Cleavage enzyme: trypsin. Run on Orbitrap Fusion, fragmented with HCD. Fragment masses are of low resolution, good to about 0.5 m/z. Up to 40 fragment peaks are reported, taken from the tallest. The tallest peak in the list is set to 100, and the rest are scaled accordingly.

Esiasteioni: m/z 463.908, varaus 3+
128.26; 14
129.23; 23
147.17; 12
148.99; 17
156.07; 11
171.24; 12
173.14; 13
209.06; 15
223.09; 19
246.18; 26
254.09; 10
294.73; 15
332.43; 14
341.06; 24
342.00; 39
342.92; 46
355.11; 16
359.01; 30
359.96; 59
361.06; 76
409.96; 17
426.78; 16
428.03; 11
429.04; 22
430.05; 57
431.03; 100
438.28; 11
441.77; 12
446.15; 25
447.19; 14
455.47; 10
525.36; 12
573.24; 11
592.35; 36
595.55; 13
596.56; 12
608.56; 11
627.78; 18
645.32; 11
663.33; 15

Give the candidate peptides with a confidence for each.
RPALSTTGGTSDAR
Confidence: 99%
Runners-up: -

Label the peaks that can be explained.
246.18: y_2, 361.06: y_3, 663.33: y_7, 332.43: y_7^2, 254.09: b_2, 438.28: b_4, 525.36: b_5, 129.23: a_1, 608.56: b_13^2 or y_13-18^2

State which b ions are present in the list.
b2, b4 and b5.

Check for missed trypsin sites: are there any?
None present.

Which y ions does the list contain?
y2, y3 and y7.

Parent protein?
Succinyl-diaminopimelate desuccinylase (dapE, A9W376), residues 327 to 340.